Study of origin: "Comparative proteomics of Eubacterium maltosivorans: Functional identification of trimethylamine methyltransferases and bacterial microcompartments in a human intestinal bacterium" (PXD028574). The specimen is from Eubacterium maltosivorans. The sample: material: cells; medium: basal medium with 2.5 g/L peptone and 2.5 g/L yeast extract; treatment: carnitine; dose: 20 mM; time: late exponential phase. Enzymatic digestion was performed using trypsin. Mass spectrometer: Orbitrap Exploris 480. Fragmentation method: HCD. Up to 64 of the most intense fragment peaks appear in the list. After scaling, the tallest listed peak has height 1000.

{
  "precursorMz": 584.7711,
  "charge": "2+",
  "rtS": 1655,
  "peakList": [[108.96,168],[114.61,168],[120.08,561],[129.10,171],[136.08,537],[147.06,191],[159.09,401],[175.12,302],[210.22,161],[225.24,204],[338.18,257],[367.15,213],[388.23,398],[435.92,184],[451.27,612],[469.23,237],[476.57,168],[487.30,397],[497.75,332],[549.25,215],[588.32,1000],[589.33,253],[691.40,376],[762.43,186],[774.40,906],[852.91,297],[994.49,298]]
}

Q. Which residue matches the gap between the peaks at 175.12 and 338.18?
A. With a residue mass of 163.06, tyrosine (Y) matches the gap of 163.06.

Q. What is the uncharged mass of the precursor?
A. (m/z − 1.00728) × 2 = 1167.528 Da.

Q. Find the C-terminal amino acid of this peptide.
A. Arginine [R].

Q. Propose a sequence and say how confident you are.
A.
#1 ACGYWHLYR (prob. 99%)

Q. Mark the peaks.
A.
y1	175.12
y2	338.18
y3	451.27
y4	588.32
y5	774.40
y6++	469.23
y7	994.49
y7++	497.75
y8++	549.25
a2	147.06
Imm-Y	136.08
Imm-W	159.09

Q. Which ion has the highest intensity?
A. Identity of m/z 588.32: y4 - the last 4 residues (HLYR), charge 1+.